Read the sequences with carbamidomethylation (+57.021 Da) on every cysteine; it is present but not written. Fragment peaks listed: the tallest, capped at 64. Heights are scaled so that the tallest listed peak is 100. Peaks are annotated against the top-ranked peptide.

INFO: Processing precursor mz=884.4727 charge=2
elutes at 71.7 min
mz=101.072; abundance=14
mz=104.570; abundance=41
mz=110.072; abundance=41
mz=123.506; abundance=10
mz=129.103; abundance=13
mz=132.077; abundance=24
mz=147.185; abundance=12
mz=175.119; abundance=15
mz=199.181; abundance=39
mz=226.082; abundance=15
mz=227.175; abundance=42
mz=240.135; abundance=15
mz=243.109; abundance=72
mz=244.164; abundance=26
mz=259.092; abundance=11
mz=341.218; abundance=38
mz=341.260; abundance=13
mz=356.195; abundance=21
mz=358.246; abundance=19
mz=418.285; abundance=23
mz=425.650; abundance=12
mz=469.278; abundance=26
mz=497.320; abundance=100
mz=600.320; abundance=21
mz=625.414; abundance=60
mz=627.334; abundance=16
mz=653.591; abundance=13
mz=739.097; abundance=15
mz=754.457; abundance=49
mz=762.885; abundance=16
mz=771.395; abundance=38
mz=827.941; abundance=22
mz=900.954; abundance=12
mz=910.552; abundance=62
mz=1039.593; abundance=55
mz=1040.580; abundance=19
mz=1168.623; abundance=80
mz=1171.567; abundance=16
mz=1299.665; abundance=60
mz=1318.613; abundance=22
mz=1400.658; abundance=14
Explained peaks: y2 244.164; y4 497.320; y5 625.414; y6 754.457; y8 910.552; y9 1039.593; y10 1168.623; y11 1299.665; y13^2 771.395; y14^2 827.941; b2 227.175; b3 341.218; b4 469.278; b5 600.320; b13^2 762.885; y1-18 129.103; a2 199.181; int(NQ) 243.109; int(EE) 259.092; int(LNQ) 356.195; Imm-Q 101.072
Suggested sequence: ILNQMEEGVEKPRPK (prob. 99%)
Mods: none
Explained intensity: 70%
Bonds covered: 11 of 14
Residues whose order the peaks leave open: G8-V9, P12-R13, P14-K15

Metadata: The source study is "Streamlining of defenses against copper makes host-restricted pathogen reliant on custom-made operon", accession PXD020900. Organism of origin: Bordetella bronchiseptica. Sample conditions: material: cells; medium: Stainer-Scholte medium. Digestion protease: trypsin. Instrument = Q Exactive.